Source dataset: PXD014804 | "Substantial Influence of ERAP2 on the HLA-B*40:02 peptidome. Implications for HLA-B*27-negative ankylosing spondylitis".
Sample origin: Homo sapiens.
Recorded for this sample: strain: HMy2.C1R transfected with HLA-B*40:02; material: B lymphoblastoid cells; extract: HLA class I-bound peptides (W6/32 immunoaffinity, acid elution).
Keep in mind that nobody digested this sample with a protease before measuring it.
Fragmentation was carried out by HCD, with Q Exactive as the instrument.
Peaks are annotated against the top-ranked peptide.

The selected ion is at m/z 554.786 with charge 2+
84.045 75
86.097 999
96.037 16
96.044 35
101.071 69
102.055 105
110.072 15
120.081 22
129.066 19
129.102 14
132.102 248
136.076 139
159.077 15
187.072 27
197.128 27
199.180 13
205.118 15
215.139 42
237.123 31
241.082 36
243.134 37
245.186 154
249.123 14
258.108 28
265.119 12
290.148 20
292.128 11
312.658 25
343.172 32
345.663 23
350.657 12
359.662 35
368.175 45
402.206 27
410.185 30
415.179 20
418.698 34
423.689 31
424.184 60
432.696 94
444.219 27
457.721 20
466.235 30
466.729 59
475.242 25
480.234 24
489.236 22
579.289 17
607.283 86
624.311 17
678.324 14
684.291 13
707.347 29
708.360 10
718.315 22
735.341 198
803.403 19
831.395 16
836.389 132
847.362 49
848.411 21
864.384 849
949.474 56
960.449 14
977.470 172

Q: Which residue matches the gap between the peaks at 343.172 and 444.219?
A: It works out to 101.047, which fits threonine (T) (residue mass 101.048).

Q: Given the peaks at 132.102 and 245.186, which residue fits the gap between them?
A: Delta = 113.084; match: leucine or isoleucine (L/I) (residue mass 113.084).

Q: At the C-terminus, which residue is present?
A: It is leucine or isoleucine (L/I).

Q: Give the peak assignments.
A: 132.102 [y(1) +L], 245.186 [y(2) +L], 187.072 [b(2) +GE], 343.172 [b(3) +R], 444.219 [b(4) +T], 607.283 [b(5) +Y], 735.341 [b(6) +Q], 368.175 [b(6)²⁺], 864.384 [b(7) +E], 432.696 [b(7)²⁺], 977.470 [b(8) +L], 489.236 [b(8)²⁺], 718.315 [b(6)-NH3], 359.662 [b(6)-NH3²⁺], 847.362 [b(7)-NH3], 423.689 [b(7)-H2O²⁺], 424.184 [b(7)-NH3²⁺], 960.449 [b(8)-NH3], 480.234 [b(8)-H2O²⁺], 159.077 [a(2)], 579.289 [a(5)], 707.347 [a(6)], 836.389 [a(7)], 949.474 [a(8)], 215.139 [int(EL-CO)], 237.123 [int(TY-CO)], 243.134 [int(EL)], 258.108 [int(QE)], 265.119 [int(TY)], 292.128 [int(YQ)], 84.045 [imm(E-H2O)], 86.097 [imm(L/I)], 101.071 [imm(Q)], 102.055 [imm(E)], 136.076 [imm(Y)]

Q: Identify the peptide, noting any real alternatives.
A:
  GERTYQELL (0.99)

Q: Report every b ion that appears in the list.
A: b2, b3, b4, b5, b6, b7 and b8.

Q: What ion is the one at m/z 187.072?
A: m/z 187.072 represents b(2), namely the first 2 residues (GE), charge 1+.

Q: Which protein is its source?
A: H/ACA ribonucleoprotein complex subunit 2 (NHP2, Q9NX24), residues 20 to 28.